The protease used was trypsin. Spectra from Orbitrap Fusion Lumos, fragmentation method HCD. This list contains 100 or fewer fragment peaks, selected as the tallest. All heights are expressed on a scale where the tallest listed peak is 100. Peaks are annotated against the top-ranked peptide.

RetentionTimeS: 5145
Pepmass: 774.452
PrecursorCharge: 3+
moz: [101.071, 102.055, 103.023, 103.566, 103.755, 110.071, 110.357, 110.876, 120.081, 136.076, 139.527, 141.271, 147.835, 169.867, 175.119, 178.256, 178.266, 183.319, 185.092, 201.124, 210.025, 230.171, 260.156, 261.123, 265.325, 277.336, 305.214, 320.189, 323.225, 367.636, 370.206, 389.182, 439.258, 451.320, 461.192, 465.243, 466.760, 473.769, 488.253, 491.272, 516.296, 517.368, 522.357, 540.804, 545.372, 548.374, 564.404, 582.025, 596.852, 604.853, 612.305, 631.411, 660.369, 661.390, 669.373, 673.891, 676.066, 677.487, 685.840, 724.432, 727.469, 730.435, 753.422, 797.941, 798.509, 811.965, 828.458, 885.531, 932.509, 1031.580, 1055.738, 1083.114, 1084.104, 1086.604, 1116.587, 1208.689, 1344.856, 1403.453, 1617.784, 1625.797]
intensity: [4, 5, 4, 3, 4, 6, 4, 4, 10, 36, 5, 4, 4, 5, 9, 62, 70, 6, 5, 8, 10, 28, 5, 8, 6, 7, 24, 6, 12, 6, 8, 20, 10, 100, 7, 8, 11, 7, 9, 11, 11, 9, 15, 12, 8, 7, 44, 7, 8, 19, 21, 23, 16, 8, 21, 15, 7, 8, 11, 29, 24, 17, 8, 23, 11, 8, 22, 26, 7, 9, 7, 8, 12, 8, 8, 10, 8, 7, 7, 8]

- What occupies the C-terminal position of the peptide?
  Residue: lysine (K).

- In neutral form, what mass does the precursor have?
  2320.334 Da, obtained as 3 × (m/z − 1.00728).

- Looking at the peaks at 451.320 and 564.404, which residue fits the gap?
  Subtraction gives 113.084, which matches the residue mass of leucine or isoleucine (L/I) (113.084).

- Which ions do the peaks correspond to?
  451.320: y1 +K(+304.21), 564.404: y2 +I, 727.469: y3 +Y, 798.509: y4 +A, 885.531: y5 +S, 1083.114: y13^2, 1208.689: b7, 604.853: b7^2, 669.373: b8^2 +E, 797.941: b11^2 +VSA, 660.369: b8-H2O^2, 753.422: b10-H2O^2, 102.055: immonium E, 136.076: immonium Y, 305.214: whole tag

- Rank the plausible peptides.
  RYDEIVK(+304.21)EVSAYIK(+304.21)
Reliability: 0.99

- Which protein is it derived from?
  Elongation factor 1-alpha 2 (Eef1a2, P62631), residues 166 to 179.